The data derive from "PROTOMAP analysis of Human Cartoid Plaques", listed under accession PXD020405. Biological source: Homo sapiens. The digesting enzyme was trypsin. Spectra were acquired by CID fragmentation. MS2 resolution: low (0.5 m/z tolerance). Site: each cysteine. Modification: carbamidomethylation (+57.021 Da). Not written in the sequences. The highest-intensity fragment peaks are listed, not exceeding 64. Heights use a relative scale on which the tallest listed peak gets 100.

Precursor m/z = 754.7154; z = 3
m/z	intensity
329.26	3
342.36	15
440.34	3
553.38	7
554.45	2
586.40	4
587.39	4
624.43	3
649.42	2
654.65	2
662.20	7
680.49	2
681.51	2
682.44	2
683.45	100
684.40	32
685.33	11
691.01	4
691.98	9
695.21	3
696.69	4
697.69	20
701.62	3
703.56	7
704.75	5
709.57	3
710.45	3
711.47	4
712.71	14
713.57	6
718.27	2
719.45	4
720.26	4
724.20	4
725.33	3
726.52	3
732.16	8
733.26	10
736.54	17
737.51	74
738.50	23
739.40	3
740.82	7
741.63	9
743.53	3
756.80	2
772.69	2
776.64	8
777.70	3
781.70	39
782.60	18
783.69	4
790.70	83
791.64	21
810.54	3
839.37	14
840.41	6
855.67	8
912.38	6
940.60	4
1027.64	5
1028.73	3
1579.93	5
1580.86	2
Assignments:
- 329.26: y3+
- 342.36: y7++
- 553.38: b6+
- 554.45: b6+ iso1
- 586.40: y6+
- 683.45: y7+
- 684.40: y7+ iso1
- 697.69: y22+++ or y15-H2O++
- 712.71: b15++
- 732.16: b16-H2O++
- 781.70: b17-H2O++
- 790.70: b17++
- 839.37: y9+ or b18++
- 855.67: y18++
- 940.60: y10+
- 1579.93: b17+
- 1580.86: b17+ iso1
Peptide call: GDPGLIGP[+15.9949]KGDIGETGVPGAEGPR
How sure: 35%
Competing matches: another sequence or form (65%)
Precursor neutral mass: 2261.124 Da